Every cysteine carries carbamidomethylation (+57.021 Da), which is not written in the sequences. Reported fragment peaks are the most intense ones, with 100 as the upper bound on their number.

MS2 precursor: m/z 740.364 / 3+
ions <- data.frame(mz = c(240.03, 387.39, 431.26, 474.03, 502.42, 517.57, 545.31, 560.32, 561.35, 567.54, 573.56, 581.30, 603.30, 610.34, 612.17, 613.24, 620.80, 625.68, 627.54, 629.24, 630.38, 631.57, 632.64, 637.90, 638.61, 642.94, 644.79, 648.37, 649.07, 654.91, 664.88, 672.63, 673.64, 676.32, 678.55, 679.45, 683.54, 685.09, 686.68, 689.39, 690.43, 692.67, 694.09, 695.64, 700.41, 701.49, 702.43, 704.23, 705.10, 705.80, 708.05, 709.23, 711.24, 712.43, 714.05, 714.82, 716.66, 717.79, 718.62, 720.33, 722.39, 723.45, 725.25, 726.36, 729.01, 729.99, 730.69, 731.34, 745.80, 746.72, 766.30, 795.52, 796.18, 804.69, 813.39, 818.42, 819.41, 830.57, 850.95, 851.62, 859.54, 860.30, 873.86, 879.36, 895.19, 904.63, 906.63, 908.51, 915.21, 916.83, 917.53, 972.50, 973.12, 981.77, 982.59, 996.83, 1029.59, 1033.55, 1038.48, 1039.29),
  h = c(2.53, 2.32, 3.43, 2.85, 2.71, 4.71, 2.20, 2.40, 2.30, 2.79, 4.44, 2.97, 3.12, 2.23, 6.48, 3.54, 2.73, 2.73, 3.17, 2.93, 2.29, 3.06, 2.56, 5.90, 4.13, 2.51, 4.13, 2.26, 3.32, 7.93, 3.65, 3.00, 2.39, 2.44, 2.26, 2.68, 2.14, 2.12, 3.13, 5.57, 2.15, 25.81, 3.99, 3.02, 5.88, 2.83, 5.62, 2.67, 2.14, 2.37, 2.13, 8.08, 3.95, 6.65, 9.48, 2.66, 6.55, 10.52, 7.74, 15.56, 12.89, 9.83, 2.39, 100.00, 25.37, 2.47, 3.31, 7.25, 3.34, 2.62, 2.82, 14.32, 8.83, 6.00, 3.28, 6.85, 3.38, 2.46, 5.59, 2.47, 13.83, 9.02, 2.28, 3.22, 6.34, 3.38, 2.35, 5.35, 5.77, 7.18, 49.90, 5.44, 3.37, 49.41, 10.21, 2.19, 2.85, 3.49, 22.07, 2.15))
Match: [Carbamyl]-TLEDQVSELKSKEEEQQR 85%; alternatively another sequence or form 15%
Formula: C90H151N27O38; Calculated mass: 2218.0713 Da; Explained intensity: 22%; Cleavages seen: 9 of 17; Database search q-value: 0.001
Interpreted peaks:
981.77: y16++
692.67: y17+++ or b12-H2O++
1038.48: y17++
795.52: y13++
859.54: y14++
818.42: y6
689.39: y5
1033.55: y8
431.26: y3
819.41: y6 isotope
560.32: y4
690.43: y5 isotope

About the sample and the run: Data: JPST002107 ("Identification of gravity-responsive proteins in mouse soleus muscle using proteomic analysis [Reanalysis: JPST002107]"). Derived from Mus musculus. Sample details: strain: C57BL/6J; material: soleus muscle; treatment: hypergravity. Enzyme used for proteolysis: trypsin. Instrument | LTQ Orbitrap Elite. The fragment scans are low resolution (about ±0.5 m/z).